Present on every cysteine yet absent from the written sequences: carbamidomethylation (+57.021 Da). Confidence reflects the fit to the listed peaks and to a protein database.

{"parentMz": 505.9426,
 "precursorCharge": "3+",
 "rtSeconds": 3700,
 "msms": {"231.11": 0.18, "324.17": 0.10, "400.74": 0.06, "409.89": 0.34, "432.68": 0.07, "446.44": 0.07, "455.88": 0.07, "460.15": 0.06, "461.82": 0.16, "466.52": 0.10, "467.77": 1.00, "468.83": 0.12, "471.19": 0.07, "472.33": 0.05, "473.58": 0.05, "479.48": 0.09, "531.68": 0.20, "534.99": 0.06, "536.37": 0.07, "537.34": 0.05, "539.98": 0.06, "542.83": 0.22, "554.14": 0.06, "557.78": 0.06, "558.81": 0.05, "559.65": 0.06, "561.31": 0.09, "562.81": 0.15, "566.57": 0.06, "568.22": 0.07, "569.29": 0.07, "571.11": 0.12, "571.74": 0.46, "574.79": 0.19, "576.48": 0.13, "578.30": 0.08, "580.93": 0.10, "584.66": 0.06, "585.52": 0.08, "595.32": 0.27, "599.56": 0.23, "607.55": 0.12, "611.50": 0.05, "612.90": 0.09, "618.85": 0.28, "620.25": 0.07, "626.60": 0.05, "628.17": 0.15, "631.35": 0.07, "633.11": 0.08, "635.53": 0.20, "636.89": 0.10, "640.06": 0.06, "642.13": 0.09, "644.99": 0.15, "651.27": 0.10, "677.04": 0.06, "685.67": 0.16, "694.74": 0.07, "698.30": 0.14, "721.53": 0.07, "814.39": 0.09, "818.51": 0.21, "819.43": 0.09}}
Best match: DMKHWPFKVISK (prob. 99%)
Modifications: none
Monoisotopic mass: 1514.8068 Da
Error: -0.5 ppm
Matched intensity: 37%
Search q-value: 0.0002
Species: Schizosaccharomyces pombe
Precursor neutral mass: 1514.806 Da
What each peak is:
  446.44 y4+
  721.53 y6+
  818.51 y7+
  409.89 y7++
  571.74 y9++
  635.53 y10++
  467.77 y11+++
  698.30 b5+
  585.52 b9++
  642.13 b10++
  685.67 b11++
  576.48 b9-H2O++
  819.43 y7+ isotope

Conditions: Sample from Schizosaccharomyces pombe OY26. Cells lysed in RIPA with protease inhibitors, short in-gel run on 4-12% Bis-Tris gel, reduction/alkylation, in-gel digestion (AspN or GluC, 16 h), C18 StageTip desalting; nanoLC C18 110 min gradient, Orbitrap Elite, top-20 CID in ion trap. Sample conditions: strain: oy26; material: whole cell lysate; extract: in-gel digest with AspN. Protease for the digest: Asp-N. Instrument: LTQ Orbitrap Elite, CID. MS2 resolution: low (0.5 m/z tolerance).